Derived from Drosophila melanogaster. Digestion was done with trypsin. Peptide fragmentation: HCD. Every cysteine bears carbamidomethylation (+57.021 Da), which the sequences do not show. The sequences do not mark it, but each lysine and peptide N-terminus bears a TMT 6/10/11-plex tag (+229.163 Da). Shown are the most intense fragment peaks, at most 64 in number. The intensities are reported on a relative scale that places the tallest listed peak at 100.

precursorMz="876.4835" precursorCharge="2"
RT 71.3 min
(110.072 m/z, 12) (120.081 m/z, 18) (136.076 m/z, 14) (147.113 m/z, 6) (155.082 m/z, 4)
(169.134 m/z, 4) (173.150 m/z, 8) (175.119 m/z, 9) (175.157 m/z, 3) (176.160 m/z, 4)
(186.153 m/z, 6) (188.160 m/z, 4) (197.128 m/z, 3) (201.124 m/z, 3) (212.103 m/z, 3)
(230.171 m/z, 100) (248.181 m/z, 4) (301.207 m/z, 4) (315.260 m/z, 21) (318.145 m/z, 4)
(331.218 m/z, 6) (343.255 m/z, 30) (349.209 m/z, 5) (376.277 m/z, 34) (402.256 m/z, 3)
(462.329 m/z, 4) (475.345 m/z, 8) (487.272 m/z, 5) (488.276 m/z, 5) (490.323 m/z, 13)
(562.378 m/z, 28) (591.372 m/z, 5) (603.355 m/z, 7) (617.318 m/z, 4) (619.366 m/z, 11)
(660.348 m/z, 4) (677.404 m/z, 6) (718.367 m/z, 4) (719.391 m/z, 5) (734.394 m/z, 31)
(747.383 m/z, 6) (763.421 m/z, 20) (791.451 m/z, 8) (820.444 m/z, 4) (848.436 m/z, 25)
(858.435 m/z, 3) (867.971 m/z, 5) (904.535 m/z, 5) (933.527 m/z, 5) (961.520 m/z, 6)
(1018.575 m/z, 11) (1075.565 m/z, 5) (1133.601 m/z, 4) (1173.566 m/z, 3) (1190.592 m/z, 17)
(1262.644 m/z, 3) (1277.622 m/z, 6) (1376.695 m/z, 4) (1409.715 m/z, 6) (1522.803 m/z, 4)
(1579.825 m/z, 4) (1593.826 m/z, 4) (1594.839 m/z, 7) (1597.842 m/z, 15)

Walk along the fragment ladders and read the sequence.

The 2+ precursor ion, m/z 876.4835, has neutral mass 1750.952 Da.

Stepping through the y ions from the C-terminus, beginning from water plus a proton (19.018):
y1 376.277: +357.259 = K(+229.16)
y2 475.345: +99.068 = V
y3 562.378: +87.033 = S
y4 677.404: +115.026 = D
y5 791.451: +114.047 = N
y6 904.535: +113.084 = L/I
y7 1018.575: +114.040 = N
y8 1133.601: +115.026 = D
y9 1262.644: +129.043 = E
y10 1409.715: +147.071 = F
The last y ion falls 342.24 short of MH+, which corresponds to L/I with the terminal +229.16

b-ion ladder, read starting at the N-terminus, from a single proton (1.007):
b1 343.255: +342.248 = L/I with the terminal +229.16
b2 490.323: +147.068 = F
b3 619.366: +129.043 = E
b4 734.394: +115.028 = D
b5 848.436: +114.042 = N
b6 961.520: +113.084 = L/I
b7 1075.565: +114.045 = N
b8 1190.592: +115.027 = D
b9 1277.622: +87.030 = S
b10 1376.695: +99.073 = V
End of the b ladder to MH+ - H2O: 357.25 = K(+229.16)

The peptide comes out as LFEDNLNDSVK, calculated mass 1750.951 Da. Telling L from I takes more than these masses.

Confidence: near certain
Fragment assignments: 120.081 (immonium F); 230.171 (cleaved tag); 315.260 (a1); 343.255 (b1); 376.277 (y1); 462.329 (a2); 475.345 (y2); 490.323 (b2); 562.378 (y3); 591.372 (a3); 619.366 (b3); 677.404 (y4); 734.394 (b4); 791.451 (y5); 820.444 (a5); 848.436 (b5); 867.971 (precursor-17(2+)); 904.535 (y6); 933.527 (a6); 961.520 (b6); 1018.575 (y7); 1075.565 (b7); 1133.601 (y8); 1173.566 (b8-17); 1190.592 (b8); 1262.644 (y9); 1277.622 (b9); 1376.695 (b10); 1409.715 (y10)